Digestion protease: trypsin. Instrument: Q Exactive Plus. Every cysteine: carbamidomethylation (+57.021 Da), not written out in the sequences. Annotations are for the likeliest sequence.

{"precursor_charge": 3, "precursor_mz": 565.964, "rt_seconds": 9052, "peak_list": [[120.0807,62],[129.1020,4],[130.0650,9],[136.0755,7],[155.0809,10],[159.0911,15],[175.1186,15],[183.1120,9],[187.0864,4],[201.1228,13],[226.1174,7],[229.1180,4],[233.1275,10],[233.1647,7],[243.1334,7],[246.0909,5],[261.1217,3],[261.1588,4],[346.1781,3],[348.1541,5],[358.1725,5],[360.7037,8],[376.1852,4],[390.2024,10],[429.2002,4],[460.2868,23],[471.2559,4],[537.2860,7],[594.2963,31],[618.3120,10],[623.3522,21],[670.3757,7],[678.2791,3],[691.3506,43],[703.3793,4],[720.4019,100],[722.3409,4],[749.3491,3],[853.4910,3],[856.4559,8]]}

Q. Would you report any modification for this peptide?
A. No, none to report.

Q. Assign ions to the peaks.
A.
175.12: y1 +R
460.29: y4 +SVV
623.35: y5 +Y
720.40: y6 +P
360.70: y6++
229.12: b2 +EV
376.19: b3 +F
618.31: b5 +LE
749.35: b6 +M
703.38: y6-NH3
358.17: b3-H2O
471.26: b4-H2O
201.12: a2
233.13: PY-CO internal
233.16: FL-CO internal
243.13: LE internal
246.09: MN internal
261.12: PY internal
261.16: FL internal
348.15: PYS internal
390.20: FLE internal
120.08: imm(F)
136.08: imm(Y)

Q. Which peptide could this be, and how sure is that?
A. EVFLEMNIPYSVVR
Assignment confidence: near certain
Also possible: none in contention

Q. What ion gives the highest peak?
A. m/z 720.4019 is labelled y6, which refers to the last 6 residues (PYSVVR), charge 1+.

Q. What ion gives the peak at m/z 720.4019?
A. m/z 720.4019 is labelled y6, which refers to the last 6 residues (PYSVVR), charge 1+.